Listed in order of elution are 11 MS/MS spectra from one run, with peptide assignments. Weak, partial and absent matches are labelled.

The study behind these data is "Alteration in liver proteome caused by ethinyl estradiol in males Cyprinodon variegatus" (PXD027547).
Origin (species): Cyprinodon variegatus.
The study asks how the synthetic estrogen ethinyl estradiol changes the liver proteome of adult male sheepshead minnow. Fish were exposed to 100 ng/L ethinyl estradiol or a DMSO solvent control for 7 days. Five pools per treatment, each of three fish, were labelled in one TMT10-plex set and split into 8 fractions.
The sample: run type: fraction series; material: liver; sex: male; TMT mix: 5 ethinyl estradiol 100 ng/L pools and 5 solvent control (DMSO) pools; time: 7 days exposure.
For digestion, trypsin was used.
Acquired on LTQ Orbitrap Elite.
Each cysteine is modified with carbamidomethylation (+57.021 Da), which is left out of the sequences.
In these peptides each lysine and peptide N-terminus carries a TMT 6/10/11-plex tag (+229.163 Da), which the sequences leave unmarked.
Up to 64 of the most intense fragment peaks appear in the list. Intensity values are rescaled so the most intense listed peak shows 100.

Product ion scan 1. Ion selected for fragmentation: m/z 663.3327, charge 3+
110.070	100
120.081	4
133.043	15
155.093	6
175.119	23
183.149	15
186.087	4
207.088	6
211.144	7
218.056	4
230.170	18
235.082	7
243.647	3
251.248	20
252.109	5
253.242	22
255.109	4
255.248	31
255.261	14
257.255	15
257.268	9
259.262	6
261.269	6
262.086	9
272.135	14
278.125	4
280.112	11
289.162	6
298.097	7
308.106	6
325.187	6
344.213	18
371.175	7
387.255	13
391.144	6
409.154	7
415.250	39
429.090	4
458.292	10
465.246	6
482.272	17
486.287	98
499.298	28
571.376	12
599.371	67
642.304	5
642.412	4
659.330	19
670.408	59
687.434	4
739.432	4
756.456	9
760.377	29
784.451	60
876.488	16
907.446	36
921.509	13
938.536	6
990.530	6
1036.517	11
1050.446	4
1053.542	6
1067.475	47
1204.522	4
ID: NAAIANHCFTCPINR (99%)
Calculated monoisotopic mass: 1986.9719 Da
Bonds covered: 13 of 14
From protein: Beta-ureidopropionase (A0A3Q2FY25)
Taxon: Cyprinodon variegatus
Residues whose order the peaks leave open: P12-I13
Labelled peaks:
110.070	100	Imm-H
120.081	4	Imm-F
133.043	15	Imm-C(cam)
155.093	6	n/a
175.119	23	y1
183.149	15	int(PI-CO)
186.087	4	int(AN)
207.088	6	n/a
211.144	7	int(PI)
218.056	4	n/a
230.170	18	intact tag
235.082	7	n/a
243.647	3	n/a
251.248	20	n/a
252.109	5	int(NH)
253.242	22	n/a
255.109	4	n/a
255.248	31	n/a
255.261	14	n/a
257.255	15	n/a
257.268	9	n/a
259.262	6	n/a
261.269	6	n/a
262.086	9	int(TC)
272.135	14	y2-NH3
278.125	4	n/a
280.112	11	int(CF-CO)
289.162	6	y2
298.097	7	int(HC)
308.106	6	int(CF)
325.187	6	int(PIN)
344.213	18	b1
371.175	7	int(CPI)
387.255	13	a2
391.144	6	int(CFT-H2O)
409.154	7	int(CFT)
415.250	39	b2
429.090	4	n/a
458.292	10	a3
465.246	6	n/a
482.272	17	y4-NH3
486.287	98	b3
499.298	28	y4
571.376	12	a4
599.371	67	b4
642.304	5	y5-NH3
642.412	4	a5
659.330	19	y5
670.408	59	b5
687.434	4	n/a
739.432	4	n/a
756.456	9	a6
760.377	29	y6
784.451	60	b6
876.488	16	n/a
907.446	36	y7
921.509	13	b7
938.536	6	n/a
990.530	6	n/a
1036.517	11	n/a
1050.446	4	y8-NH3
1053.542	6	n/a
1067.475	47	y8
1204.522	4	n/a

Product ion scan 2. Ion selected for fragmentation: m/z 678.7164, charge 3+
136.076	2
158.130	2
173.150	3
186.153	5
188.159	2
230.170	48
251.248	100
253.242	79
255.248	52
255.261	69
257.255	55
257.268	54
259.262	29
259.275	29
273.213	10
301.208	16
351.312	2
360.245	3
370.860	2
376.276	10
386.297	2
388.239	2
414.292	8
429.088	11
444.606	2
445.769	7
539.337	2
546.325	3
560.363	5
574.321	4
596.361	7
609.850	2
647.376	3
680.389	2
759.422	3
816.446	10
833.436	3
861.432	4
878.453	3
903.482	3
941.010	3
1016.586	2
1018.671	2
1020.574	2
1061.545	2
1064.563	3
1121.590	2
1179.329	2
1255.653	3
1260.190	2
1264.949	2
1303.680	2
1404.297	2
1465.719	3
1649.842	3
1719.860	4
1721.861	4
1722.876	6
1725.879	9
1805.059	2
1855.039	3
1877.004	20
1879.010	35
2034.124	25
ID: ALCTGEKGYGYK (90%)
Calculated monoisotopic mass: 2033.1224 Da
Bonds covered: 10 of 11
Residues whose order the peaks leave open: G5-E6
Labelled peaks:
136.076	2	Imm-Y
158.130	2	n/a
173.150	3	n/a
186.153	5	n/a
188.159	2	n/a
230.170	48	intact tag
251.248	100	n/a
253.242	79	n/a
255.248	52	n/a
255.261	69	n/a
257.255	55	n/a
257.268	54	n/a
259.262	29	n/a
259.275	29	n/a
273.213	10	a1
301.208	16	b1
351.312	2	n/a
360.245	3	n/a
370.860	2	n/a
376.276	10	y1
386.297	2	a2
388.239	2	n/a
414.292	8	b2
429.088	11	n/a
444.606	2	n/a
445.769	7	n/a
539.337	2	y2
546.325	3	a3
560.363	5	n/a
574.321	4	b3
596.361	7	y3
609.850	2	b7++
647.376	3	n/a
680.389	2	y8++
759.422	3	y4
816.446	10	y5
833.436	3	a6
861.432	4	b6
878.453	3	n/a
903.482	3	n/a
941.010	3	n/a
1016.586	2	n/a
1018.671	2	n/a
1020.574	2	n/a
1061.545	2	n/a
1064.563	3	n/a
1121.590	2	n/a
1179.329	2	n/a
1255.653	3	n/a
1260.190	2	n/a
1264.949	2	n/a
1303.680	2	n/a
1404.297	2	n/a
1465.719	3	n/a
1649.842	3	n/a
1719.860	4	n/a
1721.861	4	n/a
1722.876	6	n/a
1725.879	9	n/a
1805.059	2	n/a
1855.039	3	n/a
1877.004	20	n/a
1879.010	35	n/a
2034.124	25	prec

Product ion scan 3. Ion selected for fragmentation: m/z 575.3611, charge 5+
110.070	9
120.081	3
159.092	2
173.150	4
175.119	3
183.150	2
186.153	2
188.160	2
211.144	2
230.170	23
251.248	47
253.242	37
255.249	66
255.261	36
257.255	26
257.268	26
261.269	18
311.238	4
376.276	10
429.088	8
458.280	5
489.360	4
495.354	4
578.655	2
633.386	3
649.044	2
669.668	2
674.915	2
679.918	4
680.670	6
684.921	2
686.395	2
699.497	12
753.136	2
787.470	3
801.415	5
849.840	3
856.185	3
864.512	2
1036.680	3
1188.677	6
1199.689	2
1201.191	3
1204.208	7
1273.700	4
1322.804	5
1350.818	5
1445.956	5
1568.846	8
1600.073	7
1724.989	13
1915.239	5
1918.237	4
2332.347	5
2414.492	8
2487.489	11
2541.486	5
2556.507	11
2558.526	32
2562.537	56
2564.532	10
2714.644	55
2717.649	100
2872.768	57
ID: LDVEDKDKEGKPLLK (90%)
Calculated monoisotopic mass: 2871.7659 Da
Bonds covered: 7 of 14
Residues whose order the peaks leave open: L1-D2, V3-E4, K6-D7, K8-K11, P12-L13
Labelled peaks:
110.070	9	n/a
120.081	3	n/a
159.092	2	n/a
173.150	4	n/a
175.119	3	n/a
183.150	2	n/a
186.153	2	n/a
188.160	2	n/a
211.144	2	n/a
230.170	23	intact tag
251.248	47	n/a
253.242	37	n/a
255.249	66	n/a
255.261	36	n/a
257.255	26	n/a
257.268	26	n/a
261.269	18	n/a
311.238	4	n/a
376.276	10	y1
429.088	8	n/a
458.280	5	b2
489.360	4	y2
495.354	4	n/a
578.655	2	n/a
633.386	3	n/a
649.044	2	n/a
669.668	2	n/a
674.915	2	n/a
679.918	4	n/a
680.670	6	n/a
684.921	2	n/a
686.395	2	b4
699.497	12	y4
753.136	2	n/a
787.470	3	n/a
801.415	5	b5
849.840	3	n/a
856.185	3	n/a
864.512	2	n/a
1036.680	3	y10++
1188.677	6	n/a
1199.689	2	n/a
1201.191	3	n/a
1204.208	7	n/a
1273.700	4	b7
1322.804	5	n/a
1350.818	5	n/a
1445.956	5	n/a
1568.846	8	n/a
1600.073	7	y8
1724.989	13	n/a
1915.239	5	n/a
1918.237	4	n/a
2332.347	5	n/a
2414.492	8	n/a
2487.489	11	n/a
2541.486	5	n/a
2556.507	11	n/a
2558.526	32	n/a
2562.537	56	n/a
2564.532	10	n/a
2714.644	55	n/a
2717.649	100	n/a
2872.768	57	prec

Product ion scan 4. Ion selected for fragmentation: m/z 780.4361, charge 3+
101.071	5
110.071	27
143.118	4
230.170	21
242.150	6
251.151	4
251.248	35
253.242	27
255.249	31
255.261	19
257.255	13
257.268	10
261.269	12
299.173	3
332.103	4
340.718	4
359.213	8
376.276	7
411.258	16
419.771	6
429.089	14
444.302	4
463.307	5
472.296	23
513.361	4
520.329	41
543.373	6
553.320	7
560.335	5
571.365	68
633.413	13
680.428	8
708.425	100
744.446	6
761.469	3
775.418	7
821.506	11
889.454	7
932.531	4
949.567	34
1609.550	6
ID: EIVHLQIGQCGNQIGSK (99%)
Calculated monoisotopic mass: 2338.2833 Da
Bonds covered: 13 of 16
From protein: Tubulin beta chain-like (A0A3Q2GFF2)
Taxon: Cyprinodon variegatus
Residues whose order the peaks leave open: I7-G8, Q9-C10, G11-N12
Labelled peaks:
101.071	5	Imm-Q
110.071	27	Imm-H
143.118	4	n/a
230.170	21	intact tag
242.150	6	int(LQ)
251.151	4	int(HL)
251.248	35	n/a
253.242	27	n/a
255.249	31	n/a
255.261	19	n/a
257.255	13	n/a
257.268	10	n/a
261.269	12	n/a
299.173	3	int(QIG)
332.103	4	int(CGN)
340.718	4	n/a
359.213	8	b1
376.276	7	y1
411.258	16	b5++
419.771	6	n/a
429.089	14	n/a
444.302	4	a2
463.307	5	y2
472.296	23	b2
513.361	4	n/a
520.329	41	y3
543.373	6	a3
553.320	7	n/a
560.335	5	b8++
571.365	68	b3
633.413	13	y4
680.428	8	a4
708.425	100	b4
744.446	6	y5-NH3
761.469	3	y5
775.418	7	n/a
821.506	11	b5
889.454	7	n/a
932.531	4	y7
949.567	34	b6
1609.550	6	n/a

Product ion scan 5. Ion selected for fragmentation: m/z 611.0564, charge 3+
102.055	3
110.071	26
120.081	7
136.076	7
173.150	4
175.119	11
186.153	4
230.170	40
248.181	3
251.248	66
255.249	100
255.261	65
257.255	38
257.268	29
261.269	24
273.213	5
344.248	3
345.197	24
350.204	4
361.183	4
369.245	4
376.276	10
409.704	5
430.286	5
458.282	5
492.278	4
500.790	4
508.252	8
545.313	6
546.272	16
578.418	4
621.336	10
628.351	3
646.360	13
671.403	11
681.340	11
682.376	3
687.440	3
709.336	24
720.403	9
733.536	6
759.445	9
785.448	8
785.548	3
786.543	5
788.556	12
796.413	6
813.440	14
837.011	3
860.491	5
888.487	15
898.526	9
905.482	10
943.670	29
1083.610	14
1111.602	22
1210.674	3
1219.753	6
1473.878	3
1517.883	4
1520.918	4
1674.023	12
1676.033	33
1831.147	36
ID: DISTLEPLKK (85%)
Calculated monoisotopic mass: 1830.1435 Da
Bonds covered: 8 of 9
Residues whose order the peaks leave open: P7-L8
Labelled peaks:
102.055	3	Imm-E
110.071	26	n/a
120.081	7	n/a
136.076	7	n/a
173.150	4	n/a
175.119	11	n/a
186.153	4	n/a
230.170	40	intact tag
248.181	3	n/a
251.248	66	n/a
255.249	100	n/a
255.261	65	n/a
257.255	38	n/a
257.268	29	n/a
261.269	24	n/a
273.213	5	n/a
344.248	3	n/a
345.197	24	b1
350.204	4	n/a
361.183	4	n/a
369.245	4	n/a
376.276	10	y1
409.704	5	n/a
430.286	5	a2
458.282	5	b2
492.278	4	n/a
500.790	4	n/a
508.252	8	n/a
545.313	6	b3
546.272	16	n/a
578.418	4	n/a
621.336	10	n/a
628.351	3	b4-H2O
646.360	13	b4
671.403	11	n/a
681.340	11	n/a
682.376	3	n/a
687.440	3	y8++
709.336	24	n/a
720.403	9	n/a
733.536	6	y2
759.445	9	b5
785.448	8	n/a
785.548	3	n/a
786.543	5	n/a
788.556	12	n/a
796.413	6	n/a
813.440	14	n/a
837.011	3	n/a
860.491	5	a6
888.487	15	b6
898.526	9	n/a
905.482	10	n/a
943.670	29	y4
1083.610	14	n/a
1111.602	22	n/a
1210.674	3	n/a
1219.753	6	n/a
1473.878	3	n/a
1517.883	4	n/a
1520.918	4	n/a
1674.023	12	n/a
1676.033	33	n/a
1831.147	36	prec
Likely also present: RPSENLGQVLFGER/3 at m/z 611.01, with y1 175.119, y3 361.183, y4 508.252, y5 621.336, y6 720.403, b5 813.440, y8 905.482, b8 1111.602, b9 1210.674

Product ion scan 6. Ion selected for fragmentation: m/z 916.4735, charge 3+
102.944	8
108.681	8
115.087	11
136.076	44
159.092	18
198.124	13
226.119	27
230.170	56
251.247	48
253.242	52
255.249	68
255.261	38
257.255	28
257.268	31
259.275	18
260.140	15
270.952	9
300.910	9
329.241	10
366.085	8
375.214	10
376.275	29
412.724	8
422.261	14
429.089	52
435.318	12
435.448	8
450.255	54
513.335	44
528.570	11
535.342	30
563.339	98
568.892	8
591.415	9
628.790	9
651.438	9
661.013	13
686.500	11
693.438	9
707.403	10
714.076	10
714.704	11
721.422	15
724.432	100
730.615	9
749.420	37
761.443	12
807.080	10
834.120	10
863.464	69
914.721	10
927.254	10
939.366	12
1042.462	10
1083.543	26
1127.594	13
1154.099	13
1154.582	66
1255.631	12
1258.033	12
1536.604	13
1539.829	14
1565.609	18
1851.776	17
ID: GYIWNYGALPQTWEDPNHK (50%); GYIWNYGAIPQTWEDPNHK (50%)
Labelled peaks for the first candidate:
102.944	8	n/a
108.681	8	n/a
115.087	11	n/a
136.076	44	Imm-Y
159.092	18	Imm-W
198.124	13	int(PQ-CO)
226.119	27	int(PQ)
230.170	56	intact tag
251.247	48	n/a
253.242	52	n/a
255.249	68	n/a
255.261	38	n/a
257.255	28	n/a
257.268	31	n/a
259.275	18	n/a
260.140	15	n/a
270.952	9	n/a
300.910	9	n/a
329.241	10	n/a
366.085	8	n/a
375.214	10	n/a
376.275	29	y1
412.724	8	n/a
422.261	14	a2
429.089	52	n/a
435.318	12	n/a
435.448	8	n/a
450.255	54	b2
513.335	44	y2
528.570	11	n/a
535.342	30	a3
563.339	98	b3
568.892	8	n/a
591.415	9	n/a
628.790	9	n/a
651.438	9	n/a
661.013	13	n/a
686.500	11	n/a
693.438	9	n/a
707.403	10	y4-NH3
714.076	10	n/a
714.704	11	n/a
721.422	15	a4
724.432	100	y4
730.615	9	n/a
749.420	37	b4
761.443	12	n/a
807.080	10	n/a
834.120	10	n/a
863.464	69	b5
914.721	10	n/a
927.254	10	n/a
939.366	12	n/a
1042.462	10	n/a
1083.543	26	b7
1127.594	13	n/a
1154.099	13	n/a
1154.582	66	b8
1255.631	12	y8
1258.033	12	n/a
1536.604	13	n/a
1539.829	14	n/a
1565.609	18	n/a
1851.776	17	n/a

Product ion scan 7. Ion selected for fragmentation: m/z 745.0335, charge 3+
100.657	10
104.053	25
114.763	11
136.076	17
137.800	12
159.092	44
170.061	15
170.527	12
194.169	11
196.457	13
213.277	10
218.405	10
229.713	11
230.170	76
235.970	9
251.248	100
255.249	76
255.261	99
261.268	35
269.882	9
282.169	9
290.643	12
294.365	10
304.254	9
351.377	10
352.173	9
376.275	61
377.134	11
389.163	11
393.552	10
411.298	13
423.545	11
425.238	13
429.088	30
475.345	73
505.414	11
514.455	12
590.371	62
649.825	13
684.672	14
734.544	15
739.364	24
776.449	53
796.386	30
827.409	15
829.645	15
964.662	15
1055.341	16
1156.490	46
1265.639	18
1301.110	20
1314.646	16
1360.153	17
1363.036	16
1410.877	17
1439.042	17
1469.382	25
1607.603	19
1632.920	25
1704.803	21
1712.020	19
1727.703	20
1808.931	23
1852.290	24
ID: FCTTGMDGGMGIWDVK (90%)
Calculated monoisotopic mass: 2232.0783 Da
Bonds covered: 7 of 15
From protein: Actin-related protein 2/3 complex subunit (A0A3Q2G6Y7)
Taxon: Cyprinodon variegatus
Residues whose order the peaks leave open: F1-T4, M6-G9, M10-I12
Labelled peaks:
100.657	10	n/a
104.053	25	Imm-M
114.763	11	n/a
136.076	17	n/a
137.800	12	n/a
159.092	44	Imm-W
170.061	15	n/a
170.527	12	n/a
194.169	11	n/a
196.457	13	n/a
213.277	10	n/a
218.405	10	n/a
229.713	11	n/a
230.170	76	intact tag
235.970	9	n/a
251.248	100	n/a
255.249	76	n/a
255.261	99	n/a
261.268	35	n/a
269.882	9	n/a
282.169	9	n/a
290.643	12	n/a
294.365	10	n/a
304.254	9	n/a
351.377	10	n/a
352.173	9	n/a
376.275	61	y1
377.134	11	n/a
389.163	11	n/a
393.552	10	n/a
411.298	13	n/a
423.545	11	n/a
425.238	13	n/a
429.088	30	n/a
475.345	73	y2
505.414	11	n/a
514.455	12	n/a
590.371	62	y3
649.825	13	n/a
684.672	14	n/a
734.544	15	n/a
739.364	24	b4
776.449	53	y4
796.386	30	b5
827.409	15	n/a
829.645	15	n/a
964.662	15	n/a
1055.341	16	n/a
1156.490	46	b9
1265.639	18	n/a
1301.110	20	n/a
1314.646	16	n/a
1360.153	17	n/a
1363.036	16	n/a
1410.877	17	n/a
1439.042	17	n/a
1469.382	25	n/a
1607.603	19	n/a
1632.920	25	n/a
1704.803	21	n/a
1712.020	19	n/a
1727.703	20	n/a
1808.931	23	n/a
1852.290	24	n/a

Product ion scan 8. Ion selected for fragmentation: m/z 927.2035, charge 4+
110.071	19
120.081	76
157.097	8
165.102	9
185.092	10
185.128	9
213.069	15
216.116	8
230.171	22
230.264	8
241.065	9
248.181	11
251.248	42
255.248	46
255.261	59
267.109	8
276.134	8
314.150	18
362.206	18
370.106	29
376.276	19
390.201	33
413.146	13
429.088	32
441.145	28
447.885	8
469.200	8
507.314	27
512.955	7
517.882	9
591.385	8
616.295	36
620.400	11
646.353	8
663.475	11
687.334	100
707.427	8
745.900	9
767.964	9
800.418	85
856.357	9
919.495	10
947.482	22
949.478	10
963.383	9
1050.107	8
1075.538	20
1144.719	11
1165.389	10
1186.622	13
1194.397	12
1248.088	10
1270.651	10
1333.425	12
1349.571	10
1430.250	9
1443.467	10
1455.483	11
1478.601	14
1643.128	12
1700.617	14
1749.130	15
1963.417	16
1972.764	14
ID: CPEALFQPSFLGMESCGIHETTYNSIMK (90%)
Calculated monoisotopic mass: 3704.7753 Da
Bonds covered: 11 of 27
Residues whose order the peaks leave open: P2-E3, P8-E20, T21-N24
Labelled peaks:
110.071	19	Imm-H
120.081	76	Imm-F
157.097	8	int(PS-CO)
165.102	9	n/a
185.092	10	int(PS)
185.128	9	int(AL)
213.069	15	n/a
216.116	8	n/a
230.171	22	intact tag
230.264	8	n/a
241.065	9	n/a
248.181	11	n/a
251.248	42	n/a
255.248	46	n/a
255.261	59	n/a
267.109	8	int(HE)
276.134	8	int(FQ)
314.150	18	n/a
362.206	18	a1
370.106	29	n/a
376.276	19	y1
390.201	33	b1
413.146	13	n/a
429.088	32	n/a
441.145	28	n/a
447.885	8	n/a
469.200	8	int(HETT)
507.314	27	y2
512.955	7	n/a
517.882	9	n/a
591.385	8	n/a
616.295	36	b3
620.400	11	y3
646.353	8	n/a
663.475	11	n/a
687.334	100	b4
707.427	8	y4
745.900	9	n/a
767.964	9	n/a
800.418	85	b5
856.357	9	n/a
919.495	10	a6
947.482	22	b6
949.478	10	n/a
963.383	9	n/a
1050.107	8	n/a
1075.538	20	b7
1144.719	11	n/a
1165.389	10	n/a
1186.622	13	y8
1194.397	12	n/a
1248.088	10	n/a
1270.651	10	n/a
1333.425	12	n/a
1349.571	10	n/a
1430.250	9	n/a
1443.467	10	n/a
1455.483	11	n/a
1478.601	14	n/a
1643.128	12	n/a
1700.617	14	n/a
1749.130	15	n/a
1963.417	16	n/a
1972.764	14	n/a

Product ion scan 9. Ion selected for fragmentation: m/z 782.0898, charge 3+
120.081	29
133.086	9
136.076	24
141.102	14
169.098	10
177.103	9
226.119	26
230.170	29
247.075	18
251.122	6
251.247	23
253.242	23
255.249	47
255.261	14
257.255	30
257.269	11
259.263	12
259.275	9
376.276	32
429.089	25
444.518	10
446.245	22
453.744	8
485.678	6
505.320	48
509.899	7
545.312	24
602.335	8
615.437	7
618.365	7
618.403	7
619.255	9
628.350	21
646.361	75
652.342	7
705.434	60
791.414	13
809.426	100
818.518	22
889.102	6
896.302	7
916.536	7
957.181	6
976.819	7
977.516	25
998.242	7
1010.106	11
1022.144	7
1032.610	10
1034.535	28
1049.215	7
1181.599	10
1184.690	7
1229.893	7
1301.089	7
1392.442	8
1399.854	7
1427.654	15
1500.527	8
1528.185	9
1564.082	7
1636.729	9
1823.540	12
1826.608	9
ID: TDVTYPAGFMDVISIEK (99%)
Calculated monoisotopic mass: 2343.2438 Da
Bonds covered: 13 of 16
From protein: 40S ribosomal protein S4 (A0A3Q2CY09)
Taxon: Cyprinodon variegatus
Residues whose order the peaks leave open: T1-D2, P6-A7, D11-V12
Labelled peaks:
120.081	29	Imm-F
133.086	9	n/a
136.076	24	Imm-Y
141.102	14	int(PA-CO)
169.098	10	int(PA)
177.103	9	n/a
226.119	26	int(PAG)
230.170	29	intact tag
247.075	18	int(MD)
251.122	6	n/a
251.247	23	n/a
253.242	23	n/a
255.249	47	n/a
255.261	14	n/a
257.255	30	n/a
257.269	11	n/a
259.263	12	n/a
259.275	9	n/a
376.276	32	y1
429.089	25	n/a
444.518	10	n/a
446.245	22	b2
453.744	8	n/a
485.678	6	n/a
505.320	48	y2
509.899	7	n/a
545.312	24	b3
602.335	8	n/a
615.437	7	n/a
618.365	7	a4
618.403	7	y3
619.255	9	int(PAGFMD)
628.350	21	b4-H2O
646.361	75	b4
652.342	7	n/a
705.434	60	y4
791.414	13	b5-H2O
809.426	100	b5
818.518	22	y5
889.102	6	n/a
896.302	7	n/a
916.536	7	n/a
957.181	6	n/a
976.819	7	n/a
977.516	25	b7
998.242	7	n/a
1010.106	11	n/a
1022.144	7	n/a
1032.610	10	y7
1034.535	28	b8
1049.215	7	n/a
1181.599	10	b9
1184.690	7	n/a
1229.893	7	n/a
1301.089	7	n/a
1392.442	8	n/a
1399.854	7	n/a
1427.654	15	n/a
1500.527	8	n/a
1528.185	9	n/a
1564.082	7	n/a
1636.729	9	n/a
1823.540	12	n/a
1826.608	9	n/a

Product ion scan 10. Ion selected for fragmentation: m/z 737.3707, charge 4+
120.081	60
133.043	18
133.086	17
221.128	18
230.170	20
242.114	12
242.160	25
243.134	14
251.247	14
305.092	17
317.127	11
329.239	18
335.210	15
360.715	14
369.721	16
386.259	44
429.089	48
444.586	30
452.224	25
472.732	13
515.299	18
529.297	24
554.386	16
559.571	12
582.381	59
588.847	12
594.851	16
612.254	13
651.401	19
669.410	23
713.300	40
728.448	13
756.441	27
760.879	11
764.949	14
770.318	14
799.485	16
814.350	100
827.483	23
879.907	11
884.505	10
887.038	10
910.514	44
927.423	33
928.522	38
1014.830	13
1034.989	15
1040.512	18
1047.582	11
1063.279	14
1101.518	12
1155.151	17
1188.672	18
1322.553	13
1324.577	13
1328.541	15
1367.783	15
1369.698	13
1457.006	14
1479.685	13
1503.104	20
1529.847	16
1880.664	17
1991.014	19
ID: VGPVSSATFLESCGVADLITTCYGGR (99%)
Calculated monoisotopic mass: 2945.4466 Da
Bonds covered: 14 of 25
From protein: Glycerol-3-phosphate dehydrogenase [NAD(+)] (A0A3Q2EBD1)
Taxon: Cyprinodon variegatus
Residues whose order the peaks leave open: P3-V4, F9-L10, E11-D17, Y23-R26
Labelled peaks:
120.081	60	Imm-F
133.043	18	Imm-C(cam)
133.086	17	n/a
221.128	18	n/a
230.170	20	intact tag
242.114	12	n/a
242.160	25	n/a
243.134	14	int(LE)
251.247	14	n/a
305.092	17	int(SCG)
317.127	11	int(CGV)
329.239	18	b1
335.210	15	n/a
360.715	14	n/a
369.721	16	n/a
386.259	44	b2
429.089	48	n/a
444.586	30	n/a
452.224	25	y4
472.732	13	n/a
515.299	18	n/a
529.297	24	n/a
554.386	16	a4
559.571	12	n/a
582.381	59	b4
588.847	12	n/a
594.851	16	n/a
612.254	13	y5
651.401	19	b5-H2O
669.410	23	b5
713.300	40	y6
728.448	13	a6
756.441	27	b6
760.879	11	n/a
764.949	14	n/a
770.318	14	n/a
799.485	16	a7
814.350	100	y7
827.483	23	b7
879.907	11	n/a
884.505	10	n/a
887.038	10	n/a
910.514	44	b8-H2O
927.423	33	y8
928.522	38	b8
1014.830	13	n/a
1034.989	15	n/a
1040.512	18	y9
1047.582	11	n/a
1063.279	14	n/a
1101.518	12	n/a
1155.151	17	n/a
1188.672	18	b10
1322.553	13	n/a
1324.577	13	n/a
1328.541	15	n/a
1367.783	15	n/a
1369.698	13	n/a
1457.006	14	n/a
1479.685	13	n/a
1503.104	20	n/a
1529.847	16	n/a
1880.664	17	n/a
1991.014	19	n/a

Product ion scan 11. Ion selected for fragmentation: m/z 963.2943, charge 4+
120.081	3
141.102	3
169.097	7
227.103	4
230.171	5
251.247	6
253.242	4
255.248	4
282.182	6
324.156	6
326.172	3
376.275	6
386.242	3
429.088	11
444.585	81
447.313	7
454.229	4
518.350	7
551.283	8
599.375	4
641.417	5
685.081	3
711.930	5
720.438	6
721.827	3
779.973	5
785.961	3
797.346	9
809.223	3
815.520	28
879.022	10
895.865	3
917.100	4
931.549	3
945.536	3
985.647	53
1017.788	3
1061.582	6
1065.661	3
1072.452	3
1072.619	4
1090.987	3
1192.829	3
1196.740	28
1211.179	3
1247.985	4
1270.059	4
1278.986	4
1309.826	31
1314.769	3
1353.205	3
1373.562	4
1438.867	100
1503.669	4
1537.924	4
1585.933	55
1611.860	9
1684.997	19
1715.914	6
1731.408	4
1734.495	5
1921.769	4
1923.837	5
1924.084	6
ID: KLIGDPNLEFVAMPALAPPEVQMDPSLAAK (90%)
Calculated monoisotopic mass: 3849.1393 Da
Bonds covered: 12 of 29
From protein: GTP-binding nuclear protein Ran (A0A3Q2DE94)
Taxon: Cyprinodon variegatus
Residues whose order the peaks leave open: K1-D5, P6-N7, A12-A17, P18-Q22, M23-D24, P25-L27
Labelled peaks:
120.081	3	Imm-F
141.102	3	int(PA-CO)
169.097	7	int(PA)
227.103	4	int(PE)
230.171	5	intact tag
251.247	6	n/a
253.242	4	n/a
255.248	4	n/a
282.182	6	int(PAL)
324.156	6	int(PPE)
326.172	3	int(PEV)
376.275	6	y1
386.242	3	n/a
429.088	11	n/a
444.585	81	n/a
447.313	7	y2
454.229	4	int(PNLE)
518.350	7	y3
551.283	8	int(PPEVQ)
599.375	4	n/a
641.417	5	n/a
685.081	3	n/a
711.930	5	n/a
720.438	6	n/a
721.827	3	n/a
779.973	5	n/a
785.961	3	n/a
797.346	9	n/a
809.223	3	n/a
815.520	28	y6
879.022	10	n/a
895.865	3	n/a
917.100	4	n/a
931.549	3	n/a
945.536	3	n/a
985.647	53	b5
1017.788	3	n/a
1061.582	6	y8
1065.661	3	b6-NH3
1072.452	3	n/a
1072.619	4	n/a
1090.987	3	n/a
1192.829	3	n/a
1196.740	28	b7
1211.179	3	n/a
1247.985	4	n/a
1270.059	4	n/a
1278.986	4	n/a
1309.826	31	b8
1314.769	3	n/a
1353.205	3	n/a
1373.562	4	n/a
1438.867	100	b9
1503.669	4	n/a
1537.924	4	n/a
1585.933	55	b10
1611.860	9	y13
1684.997	19	b11
1715.914	6	n/a
1731.408	4	n/a
1734.495	5	n/a
1921.769	4	n/a
1923.837	5	n/a
1924.084	6	n/a